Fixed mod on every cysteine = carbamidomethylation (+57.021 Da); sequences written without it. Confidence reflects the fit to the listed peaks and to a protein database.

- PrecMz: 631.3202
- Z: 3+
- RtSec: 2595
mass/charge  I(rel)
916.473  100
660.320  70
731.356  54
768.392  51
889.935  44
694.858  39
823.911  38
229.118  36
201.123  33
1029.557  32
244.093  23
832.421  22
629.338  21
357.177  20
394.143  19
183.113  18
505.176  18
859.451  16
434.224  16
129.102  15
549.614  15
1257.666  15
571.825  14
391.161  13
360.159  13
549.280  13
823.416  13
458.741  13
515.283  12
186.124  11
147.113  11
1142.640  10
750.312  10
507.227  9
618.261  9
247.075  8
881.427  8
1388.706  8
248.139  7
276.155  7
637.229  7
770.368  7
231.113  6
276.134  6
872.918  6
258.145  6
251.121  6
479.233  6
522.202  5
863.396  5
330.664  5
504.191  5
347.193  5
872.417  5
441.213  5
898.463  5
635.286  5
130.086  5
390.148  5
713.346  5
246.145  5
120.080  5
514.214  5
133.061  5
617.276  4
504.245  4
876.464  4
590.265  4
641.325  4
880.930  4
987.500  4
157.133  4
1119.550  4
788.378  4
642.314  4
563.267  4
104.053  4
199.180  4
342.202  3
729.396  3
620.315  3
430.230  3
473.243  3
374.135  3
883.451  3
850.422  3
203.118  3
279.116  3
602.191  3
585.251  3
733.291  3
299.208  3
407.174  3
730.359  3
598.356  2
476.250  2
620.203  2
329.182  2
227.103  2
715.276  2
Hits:
- LDQFMDLIGKAPESAEK - firm, 99%
Modifications: none
Molecular formula: C83H134N20O28S
Cleavages seen: 16 of 16
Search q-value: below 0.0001
Observed mass: 1890.939 Da
Fragment annotation: 104.053 (immonium M) | 120.080 (immonium F) | 129.102 (y1-H2O) | 130.086 (y1-NH3) | 147.113 (y1) | 186.124 (int GK) | 201.123 (a2) | 227.103 (int PE) | 229.118 (b2) | 244.093 (int DQ) | 247.075 (int MD) | 248.139 (int QF-CO) | 251.121 (int FM-CO) | 258.145 (y2-H2O) | 276.134 (int QF) | 276.155 (y2) | 279.116 (int FM) | 299.208 (int IGK) | 329.182 (a3) | 330.664 (y6++) | 342.202 (int DLI) | 347.193 (y3) | 357.177 (b3) | 360.159 (int MDL) | 391.161 (int DQF) | 394.143 (int FMD) | 407.174 (int QFM) | 430.230 (y8++) | 434.224 (y4) | 458.741 (y9++) | 473.243 (int MDLI) | 476.250 (a4) | 504.245 (b4) | 507.227 (int FMDL) | 514.214 (int PESAE) | 515.283 (y10++) | 522.202 (int DQFM) | 563.267 (y5) | 571.825 (y11++) | 617.276 (b5-H2O) | 618.261 (b5-NH3) | 629.338 (y12++) | 635.286 (b5) | 642.314 (y6-H2O) | 660.320 (y6) | 694.858 (y13++) | 713.346 (y7-H2O) | 731.356 (y7) | 733.291 (b6-NH3) | 750.312 (b6) | 768.392 (y14++) | 823.416 (y15-H2O++) | 823.911 (y15-NH3++) | 832.421 (y15++) | 859.451 (y8) | 863.396 (b7) | 880.930 (y16-H2O++) | 881.427 (y16-NH3++) | 889.935 (y16++) | 898.463 (y9-H2O) | 916.473 (y9) | 1029.557 (y10) | 1142.640 (y11) | 1257.666 (y12) | 1388.706 (y13)

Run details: Material from Prevotella intermedia ATCC 25611 = DSM 20706 was analysed. The sample: strain: ATCC 25611. Digestion of the proteins employed trypsin. Source instrument: Orbitrap Fusion Lumos.